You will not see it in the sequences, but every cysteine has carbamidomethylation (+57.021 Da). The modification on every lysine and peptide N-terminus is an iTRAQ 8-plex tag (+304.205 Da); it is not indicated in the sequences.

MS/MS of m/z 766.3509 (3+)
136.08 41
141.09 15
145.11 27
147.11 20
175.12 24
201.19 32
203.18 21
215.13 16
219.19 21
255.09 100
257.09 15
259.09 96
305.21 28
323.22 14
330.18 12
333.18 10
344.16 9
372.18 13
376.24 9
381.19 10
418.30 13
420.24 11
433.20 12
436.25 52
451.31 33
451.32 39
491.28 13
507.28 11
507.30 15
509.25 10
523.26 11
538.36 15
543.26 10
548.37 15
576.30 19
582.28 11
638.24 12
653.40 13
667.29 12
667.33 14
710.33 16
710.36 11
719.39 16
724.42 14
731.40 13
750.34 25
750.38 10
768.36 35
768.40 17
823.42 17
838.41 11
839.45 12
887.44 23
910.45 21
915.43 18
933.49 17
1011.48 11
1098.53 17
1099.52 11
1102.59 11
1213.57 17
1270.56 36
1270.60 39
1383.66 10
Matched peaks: 436.25 b1; 768.36 b4; 305.21 cleaved tag; 750.34 b4-H2O; 175.12 y1; 887.44 a5; 910.45 y7; 915.43 b5; 823.42 y6; 1098.53 y9; 710.33 y5; 507.30 b2; 667.33 b3; 1011.48 y8; 582.28 y4
Peptide candidates:
#1 MACTFIGNSTSIQEMFR	99%
PTMs: only the fixed ones
Molecular formula: C91[13C]7H157N26[15N]O30S3
Mass error: -28.2 ppm
Share of listed intensity explained: 25%
Bond coverage: 12 of 16
Observed mass: 2296.031 Da
Residues whose order the peaks leave open: I6-N8, E14-F16

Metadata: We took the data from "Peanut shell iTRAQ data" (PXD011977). Sample species: Arachis hypogaea. Experimental condition: run type: fraction series; material: shell; extract: high-pH reversed-phase peptide fraction; itraq channels: mixed treatment conditions. Digestion enzyme: trypsin. Measured on TripleTOF 5600.